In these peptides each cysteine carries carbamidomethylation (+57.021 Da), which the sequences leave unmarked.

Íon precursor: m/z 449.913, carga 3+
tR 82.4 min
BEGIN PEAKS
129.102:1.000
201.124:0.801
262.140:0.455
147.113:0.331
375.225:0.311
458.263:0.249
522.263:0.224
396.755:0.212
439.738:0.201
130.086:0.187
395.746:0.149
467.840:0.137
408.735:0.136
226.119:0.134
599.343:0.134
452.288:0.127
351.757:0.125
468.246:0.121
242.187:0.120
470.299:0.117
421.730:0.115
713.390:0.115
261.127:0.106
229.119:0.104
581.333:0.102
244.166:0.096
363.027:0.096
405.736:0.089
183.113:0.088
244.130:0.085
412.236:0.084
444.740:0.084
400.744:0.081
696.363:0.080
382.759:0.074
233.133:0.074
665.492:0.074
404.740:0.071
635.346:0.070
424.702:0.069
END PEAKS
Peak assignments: y1 +K = 147.11 | y2 +D = 262.14 | y3 +L = 375.23 | y4 +M(+15.99) = 522.26 | y5 +L = 635.35 | b2 +DI = 229.12 | b4 +KL = 470.30 | b5 +E = 599.34 | b6 +N = 713.39 | y1-H2O = 129.10 | y1-NH3 = 130.09 | y2-H2O = 244.13 | y4-CH4SO = 458.26 | b4-H2O = 452.29 | b5-H2O = 581.33 | b6-NH3 = 696.36 | a2 = 201.12 | LM(+15.99)-CO internal = 233.13 | IK internal = 242.19 | LM(+15.99) internal = 261.13
Top candidate: DIKLENLM(+15.99)LDK [0.50]; DLKLENLM(+15.99)LDK [0.50]

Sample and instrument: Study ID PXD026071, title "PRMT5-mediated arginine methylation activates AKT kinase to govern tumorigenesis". The sample was prepared from Homo sapiens. Sample details: strain: HEK293T; material: cells; genotype: HA-AKT1 overexpression; time: 48 h post transfection; extract: HA immunoprecipitation, AKT1 gel band. Proteolysis: trypsin. The instrument in this experiment was Orbitrap Fusion Lumos; ions were fragmented by HCD.